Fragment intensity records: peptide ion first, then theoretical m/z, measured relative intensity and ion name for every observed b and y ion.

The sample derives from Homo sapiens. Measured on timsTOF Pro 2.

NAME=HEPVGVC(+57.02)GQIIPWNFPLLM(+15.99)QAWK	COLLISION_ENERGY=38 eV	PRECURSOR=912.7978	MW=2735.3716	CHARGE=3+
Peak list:
267.1088(93) = b2+ / 390.1789(59) = b7++ / 463.2299(52) = b4+ / 482.7189(76) = b9++ / 501.7757(67) = y8++ / 520.2514(18) = b5+
532.2878(30) = y4+ / 539.2609(98) = b10++ / 575.3099(66) = y9++ / 595.8030(75) = b11++ / 619.3198(50) = b6+ / 644.3293(48) = b12++
773.8974(100) = y12++ / 779.3505(78) = b7+ / 792.4073(17) = y6+ / 794.3904(56) = b14++ / 830.4395(48) = y13++ / 867.9247(20) = b15++
905.4913(44) = y7+ / 964.4305(45) = b9+ / 1002.5441(79) = y8+ / 1077.5146(24) = b10+ / 1149.6125(34) = y9+ / 1190.5986(83) = b11+
1263.6554(31) = y10+ / 1546.7875(22) = y12+

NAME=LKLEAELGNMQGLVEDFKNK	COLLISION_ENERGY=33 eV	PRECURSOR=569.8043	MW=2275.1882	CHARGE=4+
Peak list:
242.1863(37) = b2+ / 261.1557(47) = y2+ / 355.2704(65) = b3+ / 389.2507(55) = y3+ / 390.6980(38) = y6++ / 399.2420(75) = b7++
440.2322(61) = y7++ / 484.3130(67) = b4+ / 484.7742(51) = b9++ / 496.7742(33) = y8++ / 525.2849(65) = y9++ / 536.3191(37) = y4+
555.3501(26) = b5+ / 589.3142(96) = y10++ / 651.3461(60) = y5+ / 654.8345(42) = y11++ / 684.3926(100) = b6+ / 711.8559(72) = y12++
740.3666(29) = y13++ / 780.3887(69) = y6+ / 796.9087(32) = y14++ / 797.4767(47) = b7+ / 813.4320(12) = b15++ / 854.4982(28) = b8+
861.4300(36) = y15++ / 879.4570(69) = y7+ / 968.5411(25) = b9+ / 992.5411(31) = y8+ / 1049.5626(58) = y9+ / 1177.6212(18) = y10+
1592.8101(4) = y14+

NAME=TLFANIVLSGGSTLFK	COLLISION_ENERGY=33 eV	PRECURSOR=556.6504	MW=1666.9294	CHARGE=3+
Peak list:
433.2445(52) = b4+ / 547.2875(67) = b5+ / 660.3715(100) = b6+ / 709.3879(57) = y7+ / 796.4199(47) = y8+ / 909.5040(43) = y9+

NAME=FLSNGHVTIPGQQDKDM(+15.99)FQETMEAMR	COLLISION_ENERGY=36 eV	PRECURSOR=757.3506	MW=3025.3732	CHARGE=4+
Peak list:
306.1594(57) = y2+ / 348.1918(53) = b3+ / 377.1966(43) = y3+ / 378.1954(74) = b7++ / 428.7192(46) = b8++ / 506.2391(67) = y4+
626.3276(78) = b12++ / 637.2796(69) = y5+ / 656.3151(44) = b6+ / 738.3273(23) = y6+ / 755.3835(45) = b7+ / 824.3442(53) = y13++
856.4312(90) = b8+ / 867.3699(74) = y7+ / 888.3735(34) = y14++ / 942.9491(75) = b17++ / 952.4028(60) = y15++ / 969.5153(100) = b9+
980.9135(65) = y16++ / 995.4285(47) = y8+ / 1029.4399(87) = y17++ / 1085.9819(66) = y18++ / 1123.5895(58) = b11+ / 1142.4969(23) = y9+
1195.5577(52) = b21++ / 1404.5592(36) = y11+

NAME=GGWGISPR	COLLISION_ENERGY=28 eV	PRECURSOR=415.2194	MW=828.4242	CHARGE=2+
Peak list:
272.1717(64) = y2+ / 301.1295(25) = b3+ / 358.1510(41) = b4+ / 359.2037(77) = y3+ / 472.2878(38) = y4+ / 529.3093(100) = y5+
715.3886(42) = y6+

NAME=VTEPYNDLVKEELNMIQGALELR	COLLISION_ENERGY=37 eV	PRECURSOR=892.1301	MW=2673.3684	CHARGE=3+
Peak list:
330.1660(35) = b3+ / 572.8108(100) = y10++ / 580.3033(40) = b10++ / 629.3528(41) = y11++ / 658.3882(38) = y6+ / 709.3459(41) = b12++
786.4468(70) = y7+ / 888.4296(20) = b15++ / 899.5309(33) = y8+ / 944.9717(57) = b16++ / 1009.0010(58) = b17++ / 1031.5044(7) = b9+
1144.6143(14) = y10+ / 1173.1121(43) = y20++ / 1386.7410(5) = y12+

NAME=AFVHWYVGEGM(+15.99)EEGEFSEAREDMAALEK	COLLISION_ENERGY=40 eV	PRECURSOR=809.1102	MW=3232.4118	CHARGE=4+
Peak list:
331.6807(3) = y6++ / 389.1942(42) = y7++ / 389.2395(33) = y3+ / 402.6950(29) = b6++ / 452.2292(36) = b7++ / 455.2401(36) = b4+
460.2766(37) = y4+ / 531.3137(24) = y5+ / 573.7720(29) = b10++ / 631.8059(35) = y11++ / 641.3195(48) = b5+ / 647.2897(33) = b11++
662.3542(46) = y6+ / 675.3219(33) = y12++ / 711.8110(30) = b12++ / 748.8561(100) = y13++ / 776.3323(46) = b13++ / 777.3811(37) = y7+
804.3828(31) = b6+ / 804.8430(84) = b14++ / 813.3774(23) = y14++ / 841.8881(77) = y15++ / 903.4512(18) = b7+ / 906.4094(99) = y16++
906.4237(48) = y8+ / 960.4727(28) = b8+ / 970.9307(48) = y17++ / 1044.4485(34) = y18++ / 1062.5248(10) = y9+ / 1072.9592(50) = y19++
1089.5153(41) = b9+ / 1146.5367(25) = b10+ / 1165.9912(33) = y21++ / 1293.5721(21) = b11+ / 1349.6366(10) = y12+ / 1496.7050(3) = y13+

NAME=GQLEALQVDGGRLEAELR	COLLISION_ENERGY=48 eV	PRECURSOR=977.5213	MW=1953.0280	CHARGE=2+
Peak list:
288.2030(52) = y2+ / 299.1714(70) = b3+ / 428.2140(84) = b4+ / 488.2827(60) = y4+ / 499.2511(60) = b5+ / 612.3351(100) = b6+
730.4094(45) = y6+ / 740.3937(10) = b7+ / 839.4622(49) = b8+ / 954.4891(43) = b9+ / 1000.5534(39) = y9+ / 1466.7598(34) = b14+

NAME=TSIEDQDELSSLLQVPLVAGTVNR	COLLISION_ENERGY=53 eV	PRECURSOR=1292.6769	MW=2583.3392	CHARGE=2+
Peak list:
289.1619(6) = y2+ / 388.2303(5) = y3+ / 431.2137(5) = b4+ / 489.2780(3) = y4+ / 546.2406(10) = b5+ / 546.2994(25) = y5+
617.3365(35) = y6+ / 674.2991(3) = b6+ / 716.4050(15) = y7+ / 789.3261(9) = b7+ / 829.4890(2) = y8+ / 918.3687(7) = b8+
926.5418(100) = y9+ / 1025.6102(20) = y10+ / 1031.4528(10) = b9+ / 1118.4847(7) = b10+ / 1153.6688(14) = y11+ / 1205.5168(3) = b11+
1266.7528(11) = y12+ / 1318.6008(5) = b12+ / 1379.8369(4) = y13+ / 1431.6849(6) = b13+ / 1466.8689(5) = y14+ / 1553.9010(2) = y15+
1559.7435(5) = b14+ / 1658.8119(7) = b15+ / 1666.9850(3) = y16+

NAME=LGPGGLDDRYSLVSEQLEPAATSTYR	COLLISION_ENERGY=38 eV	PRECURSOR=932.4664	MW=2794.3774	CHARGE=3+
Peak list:
433.7220(61) = y8++ / 439.2299(15) = y3+ / 495.2926(17) = b6+ / 498.2433(20) = y9++ / 526.2620(10) = y4+ / 618.8146(33) = y11++
622.8171(19) = b12++ / 627.3097(29) = y5+ / 672.3513(20) = b13++ / 698.3468(22) = y6+ / 715.8674(16) = b14++ / 726.8519(30) = y13++
769.3839(31) = y7+ / 780.3887(26) = b15++ / 844.4179(66) = b16++ / 866.4366(100) = y8+ / 876.4442(26) = y16++ / 881.4476(28) = b9+
900.9600(45) = b17++ / 965.4813(62) = b18++ / 995.4792(34) = y9+ / 1014.0076(25) = b19++ / 1044.5109(22) = b10+ / 1049.5262(17) = b20++
1085.0448(10) = b21++ / 1093.5398(23) = y19++ / 1108.5634(17) = y10+ / 1131.5430(18) = b11+ / 1151.0533(15) = y20++ / 1236.6219(14) = y11+
1244.6270(19) = b12+ / 1311.1401(15) = b25++ / 1343.6954(20) = b13+ / 1452.6965(9) = y13+ / 1559.7700(19) = b15+

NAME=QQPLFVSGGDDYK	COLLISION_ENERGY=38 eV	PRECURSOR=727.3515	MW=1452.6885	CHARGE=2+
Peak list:
257.1244(23) = b2+ / 310.1761(33) = y2+ / 425.2031(21) = y3+ / 467.2613(35) = b4+ / 540.2300(35) = y4+ / 597.2515(26) = y5+
614.3297(42) = b5+ / 654.2729(34) = y6+ / 741.3050(100) = y7+ / 800.4301(10) = b7+ / 840.3734(63) = y8+ / 857.4516(22) = b8+
987.4418(57) = y9+ / 1100.5259(49) = y10+ / 1197.5786(52) = y11+

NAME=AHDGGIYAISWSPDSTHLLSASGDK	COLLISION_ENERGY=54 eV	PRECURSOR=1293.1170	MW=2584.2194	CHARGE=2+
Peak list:
319.1612(88) = y3+ / 406.1932(100) = y4+ / 551.2573(82) = b6+ / 564.2624(91) = y6+ / 677.3464(91) = y7+ / 714.3206(46) = b7+
785.3577(73) = b8+ / 898.4418(56) = b9+ / 927.4894(43) = y9+ / 985.4738(48) = b10+ / 1028.5371(9) = y10+ / 1115.5691(52) = y11+
1171.5531(60) = b11+ / 1258.5851(26) = b12+ / 1327.6488(62) = y13+ / 1414.6809(91) = y14+ / 1687.7922(9) = y16+